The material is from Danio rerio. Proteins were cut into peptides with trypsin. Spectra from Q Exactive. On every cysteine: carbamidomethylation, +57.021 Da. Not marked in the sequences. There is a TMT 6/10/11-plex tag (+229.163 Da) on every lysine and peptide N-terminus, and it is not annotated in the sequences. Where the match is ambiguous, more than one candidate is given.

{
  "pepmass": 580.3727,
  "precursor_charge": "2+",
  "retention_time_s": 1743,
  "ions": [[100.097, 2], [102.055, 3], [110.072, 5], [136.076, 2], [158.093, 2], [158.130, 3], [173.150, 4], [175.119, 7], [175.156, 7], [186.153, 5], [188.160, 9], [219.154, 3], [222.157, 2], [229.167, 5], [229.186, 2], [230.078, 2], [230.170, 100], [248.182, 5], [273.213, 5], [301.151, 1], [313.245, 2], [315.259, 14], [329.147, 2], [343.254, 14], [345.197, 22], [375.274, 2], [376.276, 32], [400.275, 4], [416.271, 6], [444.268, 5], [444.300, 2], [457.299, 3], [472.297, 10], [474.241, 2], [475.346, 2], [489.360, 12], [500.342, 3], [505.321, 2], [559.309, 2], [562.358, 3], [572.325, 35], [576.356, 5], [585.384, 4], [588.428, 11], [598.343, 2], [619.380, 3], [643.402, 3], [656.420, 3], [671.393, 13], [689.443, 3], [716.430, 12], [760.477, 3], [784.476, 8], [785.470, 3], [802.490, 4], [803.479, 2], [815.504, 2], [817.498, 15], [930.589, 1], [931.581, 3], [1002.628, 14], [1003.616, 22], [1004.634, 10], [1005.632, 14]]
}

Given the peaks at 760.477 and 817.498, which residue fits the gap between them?
It works out to 57.021, which fits glycine (G) (residue mass 57.021).

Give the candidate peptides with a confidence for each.
IGGDVLK - almost certain, 99%

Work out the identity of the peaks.
230.078 GGD internal; 230.170 intact tag; 315.259 a1; 329.147 GGDV internal; 343.254 b1; 376.276 y1; 400.275 b2; 457.299 b3; 489.360 y2; 572.325 b4; 588.428 y3; 643.402 a5; 671.393 b5; 760.477 y5; 784.476 b6; 817.498 y6